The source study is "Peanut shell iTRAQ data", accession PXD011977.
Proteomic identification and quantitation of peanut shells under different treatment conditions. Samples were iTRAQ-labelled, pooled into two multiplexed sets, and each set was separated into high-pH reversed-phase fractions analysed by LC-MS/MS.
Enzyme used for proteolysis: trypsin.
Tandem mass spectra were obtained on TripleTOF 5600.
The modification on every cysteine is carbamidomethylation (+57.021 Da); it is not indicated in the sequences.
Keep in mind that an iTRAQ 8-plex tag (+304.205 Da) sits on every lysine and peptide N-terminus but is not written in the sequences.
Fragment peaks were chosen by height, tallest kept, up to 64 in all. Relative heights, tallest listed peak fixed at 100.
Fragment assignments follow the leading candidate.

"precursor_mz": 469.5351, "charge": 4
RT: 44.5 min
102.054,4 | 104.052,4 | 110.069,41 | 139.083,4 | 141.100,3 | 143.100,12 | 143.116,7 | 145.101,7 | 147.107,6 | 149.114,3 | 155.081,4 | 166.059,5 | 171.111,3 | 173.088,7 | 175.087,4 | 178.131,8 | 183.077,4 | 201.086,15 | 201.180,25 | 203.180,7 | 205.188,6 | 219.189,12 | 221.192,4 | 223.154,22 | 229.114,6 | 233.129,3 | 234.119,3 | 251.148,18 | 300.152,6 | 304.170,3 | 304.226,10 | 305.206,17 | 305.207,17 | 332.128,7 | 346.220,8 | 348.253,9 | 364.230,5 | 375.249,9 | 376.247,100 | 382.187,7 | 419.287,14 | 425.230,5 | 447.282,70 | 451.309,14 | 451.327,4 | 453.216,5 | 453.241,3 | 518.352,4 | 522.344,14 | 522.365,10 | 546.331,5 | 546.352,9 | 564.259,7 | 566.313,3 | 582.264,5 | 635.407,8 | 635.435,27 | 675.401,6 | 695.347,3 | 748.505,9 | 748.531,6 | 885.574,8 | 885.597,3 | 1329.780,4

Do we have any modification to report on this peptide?
No, nothing to report.

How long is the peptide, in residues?
The peptide has 12 residues.

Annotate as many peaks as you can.
102.054 is imm(E), 104.052 is imm(M), 110.069 is imm(H), 143.116 is internal AV-CO, 171.111 is internal AV, 201.086 is internal EA, 223.154 is internal IH-CO, 251.148 is internal IH, 300.152 is internal AVE, 332.128 is internal EAM, 348.253 is a(1), 364.230 is internal IHI, 376.247 is b(1), 382.187 is internal MIH, 419.287 is a(2), 447.282 is b(2), 451.309 is y(1), 518.352 is a(3), 522.344 is y(2), 546.352 is b(3), 635.435 is y(3), 675.401 is b(4), 748.531 is y(4), 885.574 is y(5), 1329.780 is y(9)

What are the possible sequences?
AAVEAMIHILAK
Match confidence: secure

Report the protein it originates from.
Ketoreductase domain-containing protein (Ahy_A06g029270, A0A445CT02), residues 171 to 182 (other genes whose proteins hold it: 1).

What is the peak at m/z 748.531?
m/z 748.531, ion y(4), the last 4 residues (ILAK), charge 1+.

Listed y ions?
y1, y2, y3, y4, y5 and y9.

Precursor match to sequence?
The error is -8.5 ppm, given a calculated m/z of 469.5391.